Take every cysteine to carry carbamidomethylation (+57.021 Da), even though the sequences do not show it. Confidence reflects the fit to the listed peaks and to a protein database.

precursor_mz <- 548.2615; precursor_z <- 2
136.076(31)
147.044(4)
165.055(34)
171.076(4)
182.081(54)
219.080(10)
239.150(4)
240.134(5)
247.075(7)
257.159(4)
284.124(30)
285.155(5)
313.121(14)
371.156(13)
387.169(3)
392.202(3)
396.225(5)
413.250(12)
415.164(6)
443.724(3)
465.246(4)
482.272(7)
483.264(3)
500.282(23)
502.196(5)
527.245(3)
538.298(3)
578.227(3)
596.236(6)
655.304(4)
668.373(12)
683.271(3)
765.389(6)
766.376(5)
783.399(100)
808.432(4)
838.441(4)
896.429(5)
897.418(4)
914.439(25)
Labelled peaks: 136.076 is immonium Y, 182.081 is y1, 219.080 is internal DM-CO, 239.150 is b2-H2O, 240.134 is b2-NH3, 247.075 is internal DM, 257.159 is b2, 284.124 is internal PAD, 285.155 is internal QGV, 313.121 is y2, 371.156 is internal SPAD, 392.202 is b8^2, 396.225 is b4-NH3, 413.250 is b4, 415.164 is internal PADM, 482.272 is b5-H2O, 500.282 is b5, 578.227 is y5-H2O, 596.236 is y5, 668.373 is b7, 683.271 is y6, 765.389 is b8-H2O, 766.376 is b8-NH3, 783.399 is b8, 896.429 is b9-H2O, 897.418 is b9-NH3, 914.439 is b9
Putative peptide: KQGVSPADMY [0.99]
Monoisotopic mass: 1094.5066 Da
Precursor mass error: +1.6 ppm
Backbone bonds with an ion: 6 of 9
From protein: ADAMTS-like protein 2 (Adamtsl2, Q7TSK7)
Protein's organism: Mus musculus
Peptide ends: one end was not made by the enzyme
Order taken from the database: K1-Q2, G3-V4, P6-A7

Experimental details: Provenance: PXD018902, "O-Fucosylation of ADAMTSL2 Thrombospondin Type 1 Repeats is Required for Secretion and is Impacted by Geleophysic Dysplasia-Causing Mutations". Origin (species): Mus musculus. Experimental condition: strain: HEK293T (expression host); material: purified recombinant ADAMTSL2-Myc-6xHis protein. Digest: chymotrypsin. Run on Q Exactive, fragmented with HCD.